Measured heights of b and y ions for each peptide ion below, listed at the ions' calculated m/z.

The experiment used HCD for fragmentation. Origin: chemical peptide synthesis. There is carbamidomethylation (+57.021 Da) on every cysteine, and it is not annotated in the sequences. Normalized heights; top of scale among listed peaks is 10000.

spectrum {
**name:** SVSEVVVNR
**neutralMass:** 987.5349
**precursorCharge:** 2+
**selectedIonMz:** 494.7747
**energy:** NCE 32
m/e	intensity	annotation
175.119	1100	y1
187.108	2600	b2
274.140	500	b3
289.162	600	y2
388.230	1801	y3
403.182	300	b4
487.299	3799	y4
586.367	3899	y5
715.410	1600	y6
802.442	10000	y7
}

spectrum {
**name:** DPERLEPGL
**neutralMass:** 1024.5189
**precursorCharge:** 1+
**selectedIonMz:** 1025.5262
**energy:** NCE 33
m/e	intensity	annotation
286.176	300	y3
498.231	200	b4
684.404	500	y6
740.357	700	b6
813.446	100	y7
910.499	10000	y8
}

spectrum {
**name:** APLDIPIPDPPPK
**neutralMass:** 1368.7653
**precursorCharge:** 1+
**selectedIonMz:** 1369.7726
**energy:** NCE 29
m/e	intensity	annotation
244.166	400	y2
341.218	800	y3
397.208	600	b4
438.271	10000	y4
510.292	1700	b5
607.345	300	b6
650.351	1500	y6
720.429	600	b7
860.488	1300	y8
932.509	3701	b9
973.572	800	y9
1029.562	200	b10
}